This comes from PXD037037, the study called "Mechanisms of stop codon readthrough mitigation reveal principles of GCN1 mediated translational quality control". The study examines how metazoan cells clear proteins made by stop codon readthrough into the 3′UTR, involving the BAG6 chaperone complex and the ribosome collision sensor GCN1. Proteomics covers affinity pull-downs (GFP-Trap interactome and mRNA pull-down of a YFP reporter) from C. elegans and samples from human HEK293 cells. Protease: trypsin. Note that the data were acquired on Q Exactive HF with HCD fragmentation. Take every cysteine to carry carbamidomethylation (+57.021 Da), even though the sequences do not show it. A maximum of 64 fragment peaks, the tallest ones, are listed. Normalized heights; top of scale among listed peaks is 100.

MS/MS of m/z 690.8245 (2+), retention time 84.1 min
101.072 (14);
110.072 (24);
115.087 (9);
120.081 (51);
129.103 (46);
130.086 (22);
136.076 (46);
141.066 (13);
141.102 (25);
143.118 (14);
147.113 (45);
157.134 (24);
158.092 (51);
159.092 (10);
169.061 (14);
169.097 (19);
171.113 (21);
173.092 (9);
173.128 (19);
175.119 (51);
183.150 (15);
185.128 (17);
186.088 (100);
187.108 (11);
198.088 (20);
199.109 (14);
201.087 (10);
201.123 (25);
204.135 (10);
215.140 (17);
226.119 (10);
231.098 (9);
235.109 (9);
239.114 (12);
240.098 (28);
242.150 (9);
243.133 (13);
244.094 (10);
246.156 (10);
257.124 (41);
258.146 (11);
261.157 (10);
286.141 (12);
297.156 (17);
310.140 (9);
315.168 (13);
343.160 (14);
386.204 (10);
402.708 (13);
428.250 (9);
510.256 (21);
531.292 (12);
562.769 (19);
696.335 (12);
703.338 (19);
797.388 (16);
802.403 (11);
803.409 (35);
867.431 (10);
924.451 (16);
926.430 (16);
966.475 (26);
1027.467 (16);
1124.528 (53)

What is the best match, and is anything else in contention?
NAAPTETWSFEK
Match confidence: firm

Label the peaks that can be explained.
120.081 (imm(F)), 129.103 (y1-H2O), 130.086 (y1-NH3), 141.102 (int. AP-CO), 147.113 (y1), 158.092 (a2), 159.092 (imm(W)), 169.061 (b2-NH3), 169.097 (int. AP), 171.113 (int. PT-CO), 186.088 (b2), 199.109 (int. PT), 231.098 (int. TE), 235.109 (int. SF), 239.114 (b3-H2O), 240.098 (b3-NH3), 257.124 (b3), 258.146 (y2-H2O), 510.256 (y4), 562.769 (y9++), 696.335 (y5), 797.388 (y6), 926.430 (y7), 1027.467 (y8), 1124.528 (y9)